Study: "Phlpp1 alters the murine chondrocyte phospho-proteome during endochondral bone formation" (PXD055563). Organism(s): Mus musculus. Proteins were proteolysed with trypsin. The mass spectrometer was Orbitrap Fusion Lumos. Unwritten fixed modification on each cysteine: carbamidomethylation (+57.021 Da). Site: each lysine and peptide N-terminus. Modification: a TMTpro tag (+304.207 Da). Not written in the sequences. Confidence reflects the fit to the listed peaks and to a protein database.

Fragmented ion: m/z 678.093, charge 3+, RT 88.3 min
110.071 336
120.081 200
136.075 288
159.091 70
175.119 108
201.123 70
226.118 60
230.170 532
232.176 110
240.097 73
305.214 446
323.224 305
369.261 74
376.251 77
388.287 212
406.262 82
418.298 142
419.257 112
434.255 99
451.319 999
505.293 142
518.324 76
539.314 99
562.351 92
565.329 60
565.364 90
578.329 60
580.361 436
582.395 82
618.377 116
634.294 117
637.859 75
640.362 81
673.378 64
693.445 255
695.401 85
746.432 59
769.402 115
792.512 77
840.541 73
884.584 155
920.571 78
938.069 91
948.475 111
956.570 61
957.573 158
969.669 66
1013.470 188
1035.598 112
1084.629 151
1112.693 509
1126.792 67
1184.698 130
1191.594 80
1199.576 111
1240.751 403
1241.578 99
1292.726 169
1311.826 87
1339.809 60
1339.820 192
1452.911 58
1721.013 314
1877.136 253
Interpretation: KFIDQVIEK - 0.99
Explained intensity: 41%
Bond coverage: 8 of 8
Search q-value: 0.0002
Source protein: Poly(A)-specific ribonuclease PARN (Parn, Q8VDG3)
Protein positions: 172-180
Taxon: Mus musculus
Precursor neutral mass: 2031.257 Da
Residues the ladder does not order: none
Fragment ions: 120.081 is Imm-F, 305.214 is intact tag, 369.261 is b_1^2, 451.319 is y_1, 562.351 is y_2-H2O, 580.361 is y_2, 693.445 is y_3, 792.512 is y_4, 884.584 is b_2, 920.571 is y_5, 969.669 is a_3, 1035.598 is y_6, 1112.693 is b_4, 1240.751 is b_5, 1311.826 is a_6, 1339.820 is b_6, 1452.911 is b_7